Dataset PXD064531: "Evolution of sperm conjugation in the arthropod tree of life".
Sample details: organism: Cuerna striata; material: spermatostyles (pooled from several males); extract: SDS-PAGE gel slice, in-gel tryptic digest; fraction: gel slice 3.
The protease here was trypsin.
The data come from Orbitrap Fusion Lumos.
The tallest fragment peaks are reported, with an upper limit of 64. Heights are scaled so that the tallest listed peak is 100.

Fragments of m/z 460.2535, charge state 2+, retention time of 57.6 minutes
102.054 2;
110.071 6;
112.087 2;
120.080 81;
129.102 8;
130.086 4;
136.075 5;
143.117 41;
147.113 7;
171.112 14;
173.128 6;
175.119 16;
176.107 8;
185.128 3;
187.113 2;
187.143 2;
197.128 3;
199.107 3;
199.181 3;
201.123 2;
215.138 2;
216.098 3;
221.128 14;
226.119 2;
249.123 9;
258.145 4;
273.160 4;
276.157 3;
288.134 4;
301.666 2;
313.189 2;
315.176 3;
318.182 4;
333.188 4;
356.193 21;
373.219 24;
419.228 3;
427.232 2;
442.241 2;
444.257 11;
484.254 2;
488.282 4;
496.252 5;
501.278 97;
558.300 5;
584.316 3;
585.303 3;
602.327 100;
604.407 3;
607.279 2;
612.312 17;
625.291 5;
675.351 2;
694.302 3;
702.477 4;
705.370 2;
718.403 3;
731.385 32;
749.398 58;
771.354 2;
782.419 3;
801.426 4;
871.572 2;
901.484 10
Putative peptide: GLFTGAPTR
Estimated probability: 99%
PTMs: none
Calculated monoisotopic mass: 918.4923 Da
Mass error: +0.1 ppm
Cleavages seen: 6 of 8
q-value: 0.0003
Neutral mass: 918.492 Da
Peak assignments: imm R-NH3 = 112.087, imm F = 120.080, a2 = 143.117, b2 = 171.112, y1 = 175.119, internal PT = 199.107, internal FT-CO = 221.128, internal GAP = 226.119, internal FT = 249.123, y6²⁺ = 301.666, b3 = 318.182, y3-NH3 = 356.193, y3 = 373.219, b4 = 419.228, y4-NH3 = 427.232, y4 = 444.257, y5-NH3 = 484.254, y5 = 501.278, y6-H2O = 584.316, y6-NH3 = 585.303, y6 = 602.327, y7-H2O = 731.385, y7 = 749.398